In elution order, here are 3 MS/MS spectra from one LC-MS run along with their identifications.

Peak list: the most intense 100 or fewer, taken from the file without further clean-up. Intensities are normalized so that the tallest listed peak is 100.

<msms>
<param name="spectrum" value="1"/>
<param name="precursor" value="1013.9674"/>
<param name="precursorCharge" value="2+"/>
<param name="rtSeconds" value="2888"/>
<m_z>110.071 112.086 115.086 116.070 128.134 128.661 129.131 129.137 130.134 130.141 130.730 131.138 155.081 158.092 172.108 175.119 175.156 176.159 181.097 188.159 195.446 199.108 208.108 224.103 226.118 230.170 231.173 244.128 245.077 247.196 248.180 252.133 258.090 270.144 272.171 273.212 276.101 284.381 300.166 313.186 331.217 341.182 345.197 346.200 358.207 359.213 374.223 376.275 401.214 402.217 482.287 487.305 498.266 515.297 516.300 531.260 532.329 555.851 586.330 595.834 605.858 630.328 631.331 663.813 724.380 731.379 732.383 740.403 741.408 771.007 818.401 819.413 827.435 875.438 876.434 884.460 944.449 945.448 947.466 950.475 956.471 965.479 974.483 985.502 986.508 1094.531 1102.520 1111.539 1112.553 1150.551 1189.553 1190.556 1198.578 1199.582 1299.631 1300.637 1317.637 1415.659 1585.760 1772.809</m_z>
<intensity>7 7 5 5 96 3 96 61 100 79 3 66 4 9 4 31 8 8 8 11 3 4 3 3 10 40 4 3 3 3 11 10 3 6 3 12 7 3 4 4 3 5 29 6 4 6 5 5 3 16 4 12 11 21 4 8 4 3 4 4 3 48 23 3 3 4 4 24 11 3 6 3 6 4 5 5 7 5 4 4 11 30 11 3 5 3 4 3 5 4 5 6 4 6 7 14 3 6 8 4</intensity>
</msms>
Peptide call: (+229.16)-DGLDTSGS(+79.97)TGSPGAPTAAR
Conf.: 95%
PTMs: a TMT 6/10/11-plex tag on the N-terminus and phosphorylation on S8 | Monoisotopic mass: 2025.9207 Da | Intensity explained: 77% | Protein match: Sphingosine 1-phosphate receptor 5 (S1PR5, Q9H228) | Neutral mass: 2025.920 Da
Peak assignments: 112.086 -> imm. R-NH3, 128.134 -> reporter, 129.131 -> reporter, 129.137 -> reporter, 130.134 -> reporter, 130.141 -> reporter, 131.138 -> reporter, 155.081 -> int(PG), 158.092 -> y1-NH3, 175.119 -> y1, 181.097 -> int(PT-H2O), 199.108 -> int(PT), 226.118 -> int(PGA), 230.170 -> cleaved tag, 231.173 -> cleaved tag M+1, 244.128 -> int(TAA), 252.133 -> int(APT-H2O), 270.144 -> int(APT), 300.166 -> y3-NH3, 341.182 -> int(APTA), 345.197 -> b1, 346.200 -> b1 M+1, 374.223 -> a2, 401.214 -> y4-NH3, 402.217 -> b2, 487.305 -> a3, 498.266 -> y5-NH3, 515.297 -> b3, 516.300 -> b3 M+1, 586.330 -> y6, 630.328 -> b4, 631.331 -> b4 M+1, 731.379 -> b5, 740.403 -> y8, 741.408 -> y8 M+1, 818.401 -> b6, 827.435 -> y9, 875.438 -> b7, 876.434 -> b7 M+1, 884.460 -> y10, 944.449 -> b8-H3PO4, 945.448 -> b8-H3PO4 M+1, 985.502 -> y11, 1102.520 -> b10-H3PO4, 1111.539 -> y13-H3PO4, 1189.553 -> b11-H3PO4, 1190.556 -> b11-H3PO4 M+1, 1198.578 -> y14-H3PO4, 1199.582 -> y14-H3PO4 M+1, 1299.631 -> y15-H3PO4

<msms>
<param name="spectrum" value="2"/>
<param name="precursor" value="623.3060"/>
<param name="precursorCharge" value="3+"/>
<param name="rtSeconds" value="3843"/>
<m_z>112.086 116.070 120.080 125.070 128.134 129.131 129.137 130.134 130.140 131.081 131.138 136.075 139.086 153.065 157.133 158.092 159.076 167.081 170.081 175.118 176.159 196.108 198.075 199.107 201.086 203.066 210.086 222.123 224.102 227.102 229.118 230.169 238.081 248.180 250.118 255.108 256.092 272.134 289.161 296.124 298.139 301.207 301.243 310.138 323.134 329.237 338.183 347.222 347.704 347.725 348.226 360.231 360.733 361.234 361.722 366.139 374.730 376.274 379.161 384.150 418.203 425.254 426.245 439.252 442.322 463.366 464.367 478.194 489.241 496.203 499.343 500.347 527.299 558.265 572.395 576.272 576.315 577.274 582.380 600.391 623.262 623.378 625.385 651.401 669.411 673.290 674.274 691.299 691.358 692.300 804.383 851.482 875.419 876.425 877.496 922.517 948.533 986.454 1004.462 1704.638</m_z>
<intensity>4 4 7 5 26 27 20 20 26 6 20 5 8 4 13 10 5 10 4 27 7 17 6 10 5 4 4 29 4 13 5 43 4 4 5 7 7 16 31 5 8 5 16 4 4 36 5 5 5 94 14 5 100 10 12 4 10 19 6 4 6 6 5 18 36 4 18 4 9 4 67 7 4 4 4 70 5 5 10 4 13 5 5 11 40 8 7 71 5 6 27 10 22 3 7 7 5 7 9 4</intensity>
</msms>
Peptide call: (+229.16)-VLGTS(+79.97)PEAIDSAENR
Conf.: 98%
PTMs: a TMT 6/10/11-plex tag on the N-terminus and phosphorylation on S5 | Monoisotopic mass: 1866.8927 Da | Intensity explained: 57% | Protein match: Multifunctional protein CAD (CAD, P27708) | Neutral mass: 1866.896 Da
Peak assignments: 112.086 -> imm. R-NH3, 128.134 -> reporter, 129.131 -> reporter, 129.137 -> reporter, 130.134 -> reporter, 130.140 -> reporter, 131.081 -> int(GT-CO), 131.138 -> reporter, 158.092 -> y1-NH3, 159.076 -> int(GT), 175.118 -> y1, 199.107 -> int(PE-CO), 201.086 -> int(EA), 203.066 -> int(DS), 227.102 -> int(PE), 229.118 -> int(ID), 230.169 -> cleaved tag, 272.134 -> y2-NH3, 289.161 -> y2, 298.139 -> int(PEA), 301.243 -> a1, 329.237 -> b1, 418.203 -> y3, 442.322 -> b2, 489.241 -> y4, 499.343 -> b3, 500.347 -> b3 M+1, 558.265 -> y5-H2O, 572.395 -> a4, 576.272 -> y5, 577.274 -> y5 M+1, 582.380 -> b4-H2O, 600.391 -> b4, 669.411 -> b5-H3PO4, 673.290 -> y6-H2O, 674.274 -> y6-NH3, 691.299 -> y6, 692.300 -> y6 M+1, 804.383 -> y7, 875.419 -> y8, 876.425 -> y8 M+1, 986.454 -> y9-H2O, 1004.462 -> y9

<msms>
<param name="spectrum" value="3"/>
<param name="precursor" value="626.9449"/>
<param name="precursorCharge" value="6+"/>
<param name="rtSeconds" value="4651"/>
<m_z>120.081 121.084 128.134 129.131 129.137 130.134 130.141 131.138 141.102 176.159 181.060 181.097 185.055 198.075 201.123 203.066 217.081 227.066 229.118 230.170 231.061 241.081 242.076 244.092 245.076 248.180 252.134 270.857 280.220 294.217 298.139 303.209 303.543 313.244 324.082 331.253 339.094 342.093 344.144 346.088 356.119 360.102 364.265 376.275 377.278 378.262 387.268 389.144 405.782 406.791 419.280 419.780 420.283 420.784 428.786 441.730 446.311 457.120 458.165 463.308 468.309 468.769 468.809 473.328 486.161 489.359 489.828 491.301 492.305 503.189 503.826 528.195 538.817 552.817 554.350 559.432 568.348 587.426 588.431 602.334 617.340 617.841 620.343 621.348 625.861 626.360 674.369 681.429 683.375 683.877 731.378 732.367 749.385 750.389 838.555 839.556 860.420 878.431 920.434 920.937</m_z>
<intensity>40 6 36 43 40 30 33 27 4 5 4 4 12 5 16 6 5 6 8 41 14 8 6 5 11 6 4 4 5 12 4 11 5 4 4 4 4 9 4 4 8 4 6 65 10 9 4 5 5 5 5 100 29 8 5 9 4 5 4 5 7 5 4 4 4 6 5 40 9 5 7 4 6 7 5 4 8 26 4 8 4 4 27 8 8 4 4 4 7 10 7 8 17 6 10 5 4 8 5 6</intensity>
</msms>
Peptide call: (+229.16)-K(+229.16)PAT(+79.97)PAEDDEDDDIDLFGS(+79.97)DNEEEDK(+229.16)
Conf.: 99%
PTMs: a TMT 6/10/11-plex tag on the N-terminus, a TMT 6/10/11-plex tag on K1, phosphorylation on T4, phosphorylation on S19 and a TMT 6/10/11-plex tag on K26 | Monoisotopic mass: 3755.6109 Da | Intensity explained: 80% | Protein match: Elongation factor 1-delta (EEF1D, P29692) | Neutral mass: 3755.626 Da
Peak assignments: 120.081 -> imm. F, 121.084 -> imm. F M+1, 128.134 -> reporter, 129.131 -> reporter, 129.137 -> reporter, 130.134 -> reporter, 130.141 -> reporter, 131.138 -> reporter, 201.123 -> int(DI-CO), 203.066 -> int(DD-CO), 217.081 -> int(ED-CO), 227.066 -> int(ED-H2O), 229.118 -> int(DI), 230.170 -> cleaved tag, 231.061 -> int(DD), 244.092 -> int(NE), 245.076 -> int(ED), 294.217 -> b1++, 298.139 -> int(PAE), 342.093 -> int(EDD-H2O), 344.144 -> int(DDI), 346.088 -> int(DDD), 360.102 -> int(EDD), 376.275 -> y1, 377.278 -> y1 M+1, 378.262 -> b3++, 419.780 -> b4-H3PO4++, 420.283 -> b4-H3PO4++ M+1, 420.784 -> b4-H3PO4++ M+2, 468.309 -> b5-H3PO4++, 468.769 -> b4++, 468.809 -> b5-H3PO4++ M+1, 491.301 -> y2, 492.305 -> y2 M+1, 503.826 -> b6-H3PO4++, 528.195 -> int(PAEDD), 552.817 -> b6++, 559.432 -> a1, 568.348 -> b7-H3PO4++, 587.426 -> b1, 588.431 -> b1 M+1, 602.334 -> y3-H2O, 617.340 -> b7++, 617.841 -> b7++ M+1, 620.343 -> y3, 621.348 -> y3 M+1, 683.375 -> b9-H3PO4++, 683.877 -> b9-H3PO4++ M+1, 731.378 -> y4-H2O, 732.367 -> b9++, 749.385 -> y4, 750.389 -> y4 M+1, 838.555 -> b4-H3PO4, 839.556 -> b4-H3PO4 M+1, 860.420 -> y5-H2O, 878.431 -> y5, 920.434 -> b13-H3PO4++, 920.937 -> b13-H3PO4++ M+1

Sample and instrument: The biological material was derived from Homo sapiens. Four biliary tract cancer cell lines were treated with the LAT1-specific inhibitor JPH203 to examine changes in protein expression and phosphorylation signalling. Treated and control samples of each cell line were labelled with tandem mass tags and analysed as whole proteome and as IMAC-enriched phosphoproteome, each labelled set split into several fractions. Conditions of this sample: strain: KKU-213; material: biliary tract cancer cells; extract: IMAC phosphopeptide enrichment. Proteolysis: trypsin. The instrument used was Q Exactive.